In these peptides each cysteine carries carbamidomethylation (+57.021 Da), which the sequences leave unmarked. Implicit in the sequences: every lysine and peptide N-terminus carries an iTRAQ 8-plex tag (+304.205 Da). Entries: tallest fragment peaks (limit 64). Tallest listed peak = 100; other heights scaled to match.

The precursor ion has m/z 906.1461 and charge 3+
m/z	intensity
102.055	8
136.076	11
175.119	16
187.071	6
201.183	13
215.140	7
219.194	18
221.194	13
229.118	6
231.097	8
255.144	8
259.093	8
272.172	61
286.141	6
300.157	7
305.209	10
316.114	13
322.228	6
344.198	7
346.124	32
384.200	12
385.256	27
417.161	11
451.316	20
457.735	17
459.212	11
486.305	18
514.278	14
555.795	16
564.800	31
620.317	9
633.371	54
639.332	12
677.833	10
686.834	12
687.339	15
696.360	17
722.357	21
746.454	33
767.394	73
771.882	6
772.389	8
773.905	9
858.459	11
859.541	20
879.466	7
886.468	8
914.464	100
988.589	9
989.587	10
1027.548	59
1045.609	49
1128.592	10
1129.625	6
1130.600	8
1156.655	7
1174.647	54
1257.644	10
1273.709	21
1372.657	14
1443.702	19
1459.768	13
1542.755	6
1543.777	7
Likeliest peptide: GGGYGAFLTEDAVEGELLFTIPR, probability 0.99
Modifications: only the fixed ones
Theoretical neutral mass: 2715.4063 Da
Precursor mass error: +3.8 ppm
Intensity explained: 73%
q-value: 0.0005
From protein: SET domain-containing protein (PTTT1_LOCUS53984, A0A8J9TGL5)
Measured neutral mass: 2715.416 Da
Fragment ions: y1 175.119; y2 272.172; y3 385.256; y4 486.305; y5 633.371; y6 746.454; y7 859.541; y8 988.589; y9 1045.609; y10 1174.647; y11 1273.709; y13 1459.768; b4 639.332; b5 696.360; b6 767.394; b7 914.464; b8 1027.548; b9 1128.592; b10 1257.644; b11 1372.657; b12 1443.702; b13 1542.755; y2-NH3 255.144; y10-H2O 1156.655; a7 886.468; int DA 187.071; int LT 215.140; int VE 229.118; int TE 231.097; int DAV 286.141; int AVE 300.157; int EDA 316.114; int TED 346.124; int TEDA 417.161; imm. E 102.055; imm. Y 136.076; cleaved tag 305.209; y8 M+1 989.587

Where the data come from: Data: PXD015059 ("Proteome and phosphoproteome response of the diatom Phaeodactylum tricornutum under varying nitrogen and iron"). The specimen is from Phaeodactylum tricornutum. Peptides were produced with trypsin as the protease. Instrument = LTQ Orbitrap Velos.